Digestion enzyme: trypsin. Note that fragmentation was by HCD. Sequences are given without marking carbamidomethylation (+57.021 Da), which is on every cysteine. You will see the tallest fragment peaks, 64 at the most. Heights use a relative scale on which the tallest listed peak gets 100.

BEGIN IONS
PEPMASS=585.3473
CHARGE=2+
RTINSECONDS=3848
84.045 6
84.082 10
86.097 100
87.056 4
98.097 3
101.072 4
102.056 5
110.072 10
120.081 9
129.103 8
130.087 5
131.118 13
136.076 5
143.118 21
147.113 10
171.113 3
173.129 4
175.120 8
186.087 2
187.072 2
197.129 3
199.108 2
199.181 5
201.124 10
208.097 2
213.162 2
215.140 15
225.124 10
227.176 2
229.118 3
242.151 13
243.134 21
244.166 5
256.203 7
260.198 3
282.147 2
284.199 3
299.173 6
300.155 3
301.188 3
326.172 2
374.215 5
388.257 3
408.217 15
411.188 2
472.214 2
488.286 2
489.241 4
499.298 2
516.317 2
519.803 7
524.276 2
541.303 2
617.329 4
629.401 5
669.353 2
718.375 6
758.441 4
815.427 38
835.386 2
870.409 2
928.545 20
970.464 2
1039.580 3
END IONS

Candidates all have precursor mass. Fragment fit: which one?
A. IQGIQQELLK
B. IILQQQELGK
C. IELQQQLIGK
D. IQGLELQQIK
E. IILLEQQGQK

Final answer: D, IQGLELQQIK.

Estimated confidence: confident, 99%
Assigned peaks: y1 = 147.113 | y2 = 260.198 | y3 = 388.257 | y4 = 516.317 | y5 = 629.401 | y6 = 758.441 | y8 = 928.545 | b2 = 242.151 | b3 = 299.173 | b5 = 541.303 | y1-H2O = 129.103 | y1-NH3 = 130.087 | y9-NH3 = 1039.580 | y9-H2O^2 = 519.803 | b2-NH3 = 225.124 | b3-NH3 = 282.147 | b5-NH3 = 524.276 | internal GL-CO = 143.118 | internal GL = 171.113 | internal QG = 186.087 | internal LE-CO = 215.140 | internal LE = 243.134 | internal GLE = 300.155 | imm E-H2O = 84.045 | imm K-NH3 = 84.082 | imm L/I = 86.097 | imm Q = 101.072 | imm E = 102.056